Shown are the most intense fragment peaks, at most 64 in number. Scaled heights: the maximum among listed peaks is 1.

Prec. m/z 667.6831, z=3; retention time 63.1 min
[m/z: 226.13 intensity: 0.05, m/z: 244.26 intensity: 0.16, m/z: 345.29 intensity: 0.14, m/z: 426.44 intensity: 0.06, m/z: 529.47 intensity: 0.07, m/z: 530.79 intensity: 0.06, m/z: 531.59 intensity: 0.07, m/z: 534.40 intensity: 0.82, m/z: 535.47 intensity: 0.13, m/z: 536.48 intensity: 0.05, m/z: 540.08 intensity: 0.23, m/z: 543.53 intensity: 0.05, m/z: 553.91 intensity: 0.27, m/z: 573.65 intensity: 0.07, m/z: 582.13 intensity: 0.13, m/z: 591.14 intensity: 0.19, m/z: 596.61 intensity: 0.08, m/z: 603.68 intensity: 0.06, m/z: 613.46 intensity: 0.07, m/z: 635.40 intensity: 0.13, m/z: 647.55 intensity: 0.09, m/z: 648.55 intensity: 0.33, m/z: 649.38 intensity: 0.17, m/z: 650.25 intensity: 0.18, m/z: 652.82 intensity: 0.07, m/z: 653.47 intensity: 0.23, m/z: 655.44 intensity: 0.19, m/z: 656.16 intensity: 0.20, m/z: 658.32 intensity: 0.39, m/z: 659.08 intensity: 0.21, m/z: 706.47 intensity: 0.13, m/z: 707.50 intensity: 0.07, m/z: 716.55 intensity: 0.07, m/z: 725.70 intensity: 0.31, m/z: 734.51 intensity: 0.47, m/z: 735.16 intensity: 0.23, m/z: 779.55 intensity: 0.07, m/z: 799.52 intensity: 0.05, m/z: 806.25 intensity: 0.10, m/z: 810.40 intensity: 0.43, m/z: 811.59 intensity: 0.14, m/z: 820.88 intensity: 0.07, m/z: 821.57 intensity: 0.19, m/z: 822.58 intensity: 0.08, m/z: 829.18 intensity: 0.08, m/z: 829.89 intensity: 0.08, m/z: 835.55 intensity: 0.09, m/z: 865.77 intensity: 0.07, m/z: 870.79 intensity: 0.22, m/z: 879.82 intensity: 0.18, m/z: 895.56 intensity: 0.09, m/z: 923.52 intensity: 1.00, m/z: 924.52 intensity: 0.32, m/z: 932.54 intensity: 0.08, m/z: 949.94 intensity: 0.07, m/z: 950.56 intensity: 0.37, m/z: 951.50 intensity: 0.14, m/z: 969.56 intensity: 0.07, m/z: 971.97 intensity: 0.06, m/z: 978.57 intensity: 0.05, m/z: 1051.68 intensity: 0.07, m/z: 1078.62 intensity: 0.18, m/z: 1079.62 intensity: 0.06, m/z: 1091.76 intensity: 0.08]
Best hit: RVYDEFIKEDYVVTPK (confidence 99%)
Elemental formula: C93H141N21O28
Calculated mass: 2000.0255 Da
Precursor error: +1.0 ppm
Intensity explained: 63%
Bonds covered: 10 of 15
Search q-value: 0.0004
Observed mass: 2000.027 Da
Order taken from the database: R1-D4, E5-F6, P15-K16
Annotation:
226.13 → y2-H2O
244.26 → y2
345.29 → y3
534.40 → b4
535.47 → b4 iso1
540.08 → y9(2+)
543.53 → y5
591.14 → b9(2+)
596.61 → y10(2+)
635.40 → a5
648.55 → b10(2+)
706.47 → y6
707.50 → y6 iso1
725.70 → y12-H2O(2+)
734.51 → y12(2+)
779.55 → b12(2+)
810.40 → b6
811.59 → b6 iso1
821.57 → y7
822.58 → y7 iso1
829.18 → b13(2+)
879.82 → b14(2+)
895.56 → a7
923.52 → b7
924.52 → b7 iso1
932.54 → y8-H2O
950.56 → y8
951.50 → y8 iso1
1051.68 → b8
1078.62 → y9
1079.62 → y9 iso1

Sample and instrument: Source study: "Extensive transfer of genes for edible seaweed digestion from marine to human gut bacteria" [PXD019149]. Species of origin: Bacteroides thetaiotaomicron. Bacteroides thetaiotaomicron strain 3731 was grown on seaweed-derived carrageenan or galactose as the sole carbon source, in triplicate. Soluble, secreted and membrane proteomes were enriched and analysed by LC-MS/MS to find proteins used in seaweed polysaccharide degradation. Sample details: strain: 3731. Protease: trypsin. Instrument used: LTQ Orbitrap Classic. Fragmentation used: CID. Fragment m/z values are accurate only to about 0.5.